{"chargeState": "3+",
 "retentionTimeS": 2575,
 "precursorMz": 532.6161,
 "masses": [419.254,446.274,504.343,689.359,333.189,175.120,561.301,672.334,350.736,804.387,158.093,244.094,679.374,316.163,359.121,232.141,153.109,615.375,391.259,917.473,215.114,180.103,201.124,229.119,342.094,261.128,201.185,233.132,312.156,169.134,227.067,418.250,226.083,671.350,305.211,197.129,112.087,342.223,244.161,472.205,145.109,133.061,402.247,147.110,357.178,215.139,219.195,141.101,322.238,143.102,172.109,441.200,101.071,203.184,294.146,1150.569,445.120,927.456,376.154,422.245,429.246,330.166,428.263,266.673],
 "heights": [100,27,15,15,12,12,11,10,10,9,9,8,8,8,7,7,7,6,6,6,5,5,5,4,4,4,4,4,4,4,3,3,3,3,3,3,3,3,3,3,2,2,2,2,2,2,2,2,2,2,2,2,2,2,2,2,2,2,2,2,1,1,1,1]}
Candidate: [iTRAQ8plex]-NIM[Oxidation]LDQDITGR [0.99]
PTMs: an iTRAQ 8-plex tag on the N-terminus and oxidation on M3 | Mass error: -1.7 ppm | Matched intensity: 81% | Bonds covered: 9 of 10 | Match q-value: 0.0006 | Measured neutral mass: 1594.826 Da | Order not shown by the fragments: I2-M3
Peaks accounted for: {"175.120": "y1", "232.141": "y2", "333.189": "y3", "446.274": "y4", "561.301": "y5", "689.359": "y6", "804.387": "y7", "917.473": "y8", "419.254": "b1", "679.374": "b3", "1150.569": "b7", "158.093": "y1-NH3", "215.114": "y2-NH3", "316.163": "y3-NH3", "428.263": "y4-H2O", "429.246": "y4-NH3", "671.350": "y6-H2O", "672.334": "y6-NH3", "615.375": "b3-CH4SO", "391.259": "a1", "504.343": "a2", "197.129": "int(IT-H2O)", "201.124": "int(LD-CO)", "215.139": "int(IT)", "229.119": "int(LD)", "233.132": "int(IM[Oxidation]-CO)", "244.094": "int(DQ)", "261.128": "int(IM[Oxidation])", "312.156": "int(DIT-H2O)", "330.166": "int(DIT)", "357.178": "int(LDQ)", "359.121": "int(DQD)", "376.154": "int(M[Oxidation]LD)", "472.205": "int(LDQD)", "101.071": "imm(Q)", "112.087": "imm(R-NH3)", "305.211": "cleaved tag"}

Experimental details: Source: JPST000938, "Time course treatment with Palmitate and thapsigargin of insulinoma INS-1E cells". Species: Rattus rattus. The sample: material: INS-1E insulinoma cells; strain: INS-1E. Digestion was done with trypsin. How were the spectra acquired? On LTQ Orbitrap Velos, using HCD.